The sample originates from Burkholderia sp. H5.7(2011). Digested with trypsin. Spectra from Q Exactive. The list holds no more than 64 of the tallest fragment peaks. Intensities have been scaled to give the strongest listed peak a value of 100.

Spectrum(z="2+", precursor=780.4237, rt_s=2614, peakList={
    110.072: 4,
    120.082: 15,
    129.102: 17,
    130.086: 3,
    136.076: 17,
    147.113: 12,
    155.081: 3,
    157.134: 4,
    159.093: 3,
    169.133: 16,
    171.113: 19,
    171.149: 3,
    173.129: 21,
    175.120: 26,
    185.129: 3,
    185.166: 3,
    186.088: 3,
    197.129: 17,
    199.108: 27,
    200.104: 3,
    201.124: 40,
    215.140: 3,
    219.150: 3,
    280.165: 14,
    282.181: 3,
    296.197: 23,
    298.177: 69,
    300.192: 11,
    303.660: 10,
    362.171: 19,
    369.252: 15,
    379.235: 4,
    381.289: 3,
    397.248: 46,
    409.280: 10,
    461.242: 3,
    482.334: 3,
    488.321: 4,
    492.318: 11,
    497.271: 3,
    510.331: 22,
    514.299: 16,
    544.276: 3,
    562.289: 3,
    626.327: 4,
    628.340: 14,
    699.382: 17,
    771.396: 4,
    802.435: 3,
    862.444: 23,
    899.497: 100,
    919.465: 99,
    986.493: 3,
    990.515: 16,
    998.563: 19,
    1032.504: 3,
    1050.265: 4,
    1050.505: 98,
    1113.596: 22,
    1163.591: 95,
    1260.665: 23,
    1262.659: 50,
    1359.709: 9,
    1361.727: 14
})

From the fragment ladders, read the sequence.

Charge 2+ and m/z 780.4237 put the neutral mass of the precursor at 1558.833 Da.

Series: y; read from: C-terminus; start: water plus a proton (19.018):
y1 175.120: +156.102 = R
y? 514.299: +339.179 = a gap of unknown composition
y? 628.340: +114.041 = N
y? 699.382: +71.042 = A
y? 862.444: +163.062 = Y
y? 919.465: +57.021 = G
y? 1050.505: +131.040 = M
y? 1163.591: +113.086 = L/I
y? 1262.659: +99.068 = V
y? 1361.727: +99.068 = V
Mass difference, last y ion to MH+: 198.11 = possibly P + T (order not shown)

Series: b; read from: N-terminus; start: a proton (1.007):
b2 199.108: +198.101 = possibly P + T (order not shown)
b3 298.177: +99.069 = V
b4 397.248: +99.071 = V
b5 510.331: +113.083 = L/I

Sequence with mass gaps: [198.101]VVLMGYAN[339.179]R. L = Leu or Ile.

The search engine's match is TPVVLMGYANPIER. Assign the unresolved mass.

The gap of 198.101 is TP, calculated 198.100.
The gap of 339.179 is PIE, calculated 339.179.
Calculated mass 1558.818 Da; observed 1558.833 Da.

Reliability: 99%
Labelled peaks: 919.47 y(8); 1050.51 y(9); 1163.59 y(10); 298.18 b(3); 1262.66 y(11); 397.25 b(4); 199.11 b(2); 175.12 y(1); 862.44 y(7); 296.20 int(PVV); 510.33 b(5); 171.11 a(2); 197.13 int(PV); 136.08 imm Y; 699.38 y(6); 169.13 int(PV-CO); 514.30 y(4); 369.25 a(4); 1361.73 y(12); 280.17 b(3)-H2O; 628.34 y(5); 492.32 b(5)-H2O; 409.28 int(PVVL); 379.24 b(4)-H2O; 482.33 a(5); 497.27 y(4)-NH3; 1032.50 y(9)-H2O; 186.09 int(AN)
Probable co-eluting peptide: TVVFDVPAQDVITR (2+), giving 201.12 b(2); 300.19 b(3); 488.32 y(4); 562.29 b(5); 899.50 y(8); 998.56 y(9); 1113.60 y(10); 1260.67 y(11)